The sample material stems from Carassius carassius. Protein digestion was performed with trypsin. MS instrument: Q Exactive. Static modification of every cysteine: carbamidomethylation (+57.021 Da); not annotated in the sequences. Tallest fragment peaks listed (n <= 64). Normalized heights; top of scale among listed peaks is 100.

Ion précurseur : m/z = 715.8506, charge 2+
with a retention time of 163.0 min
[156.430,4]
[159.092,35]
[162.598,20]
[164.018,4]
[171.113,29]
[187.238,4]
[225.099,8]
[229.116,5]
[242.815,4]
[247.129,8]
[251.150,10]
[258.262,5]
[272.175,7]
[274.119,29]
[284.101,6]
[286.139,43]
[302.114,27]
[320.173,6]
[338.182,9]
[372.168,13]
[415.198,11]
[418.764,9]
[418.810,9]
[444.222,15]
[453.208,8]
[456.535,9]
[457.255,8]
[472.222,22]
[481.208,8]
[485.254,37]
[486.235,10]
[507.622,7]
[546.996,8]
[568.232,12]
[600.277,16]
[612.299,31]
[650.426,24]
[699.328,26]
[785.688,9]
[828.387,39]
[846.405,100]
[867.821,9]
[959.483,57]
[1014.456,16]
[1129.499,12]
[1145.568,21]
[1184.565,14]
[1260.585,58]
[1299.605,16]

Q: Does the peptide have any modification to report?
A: No modification to report.

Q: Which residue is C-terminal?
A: Leucine or isoleucine (L/I).

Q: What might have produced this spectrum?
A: {"AVDWIFSHLDDL": "very high, 99%"}

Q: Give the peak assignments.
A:
ion	m/z
y7	846.405
y10	1260.585
y8	959.483
b3	286.139
y7-H2O	828.387
internal-IFSH	485.254
Imm-W	159.092
y5	612.299
b2	171.113
internal-DW-CO	274.119
internal-DW	302.114
y6	699.328
b4	472.222
y9	1145.568
b11	1299.605
a4	444.222
b10	1184.565
internal-FSH	372.168
internal-DWI	415.198
internal-HL	251.150
internal-SHL	338.182
internal-SH	225.099
internal-HLDD	481.208
y2	247.129
internal-SHLD	453.208
internal-SHL-H2O	320.173
y2-H2O	229.116

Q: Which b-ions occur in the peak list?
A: b2, b3, b4, b10 and b11.

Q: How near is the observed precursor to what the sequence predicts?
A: The theoretical value, m/z 715.8512, yields a relative error of -0.8 ppm.

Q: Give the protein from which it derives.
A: Ubiquitin carboxyl-terminal hydrolase (LOC113059965, A0A6P6LIQ7, Carassius auratus), residues 758 to 769 (other genes whose proteins hold it: 1).